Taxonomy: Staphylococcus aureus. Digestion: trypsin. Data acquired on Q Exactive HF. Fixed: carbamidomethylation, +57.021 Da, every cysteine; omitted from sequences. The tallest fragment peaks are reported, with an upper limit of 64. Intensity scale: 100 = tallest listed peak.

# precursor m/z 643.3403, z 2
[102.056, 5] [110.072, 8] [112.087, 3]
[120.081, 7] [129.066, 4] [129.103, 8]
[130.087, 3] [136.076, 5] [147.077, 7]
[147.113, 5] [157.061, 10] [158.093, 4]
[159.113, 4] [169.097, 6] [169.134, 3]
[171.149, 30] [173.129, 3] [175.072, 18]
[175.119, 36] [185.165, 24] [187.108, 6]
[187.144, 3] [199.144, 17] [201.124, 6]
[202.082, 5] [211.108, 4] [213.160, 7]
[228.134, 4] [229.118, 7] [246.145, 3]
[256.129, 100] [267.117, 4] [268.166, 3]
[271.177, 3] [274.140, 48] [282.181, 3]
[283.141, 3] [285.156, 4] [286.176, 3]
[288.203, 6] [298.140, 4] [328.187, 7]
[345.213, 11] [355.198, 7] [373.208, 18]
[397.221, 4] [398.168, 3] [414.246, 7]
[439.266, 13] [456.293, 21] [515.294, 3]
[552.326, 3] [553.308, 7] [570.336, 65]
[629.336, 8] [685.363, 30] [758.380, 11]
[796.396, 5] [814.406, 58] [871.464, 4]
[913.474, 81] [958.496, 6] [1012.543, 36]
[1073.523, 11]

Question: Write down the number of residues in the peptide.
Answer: It contains 12 residues.

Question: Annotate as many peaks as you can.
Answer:
  175.12 y1 +R
  414.25 y4 +PAA
  515.29 y5 +T
  629.34 y6 +N
  758.38 y7 +E
  871.46 y8 +L
  958.50 y9 +S
  1073.52 y10 +D
  213.16 b2 +LV
  328.19 b3 +D
  158.09 y1-17
  397.22 y4-17
  185.17 a2
  102.06 immonium E
  112.09 immonium R-17

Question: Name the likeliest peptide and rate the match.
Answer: LVDSLENTPAAR
Posterior probability: 0.99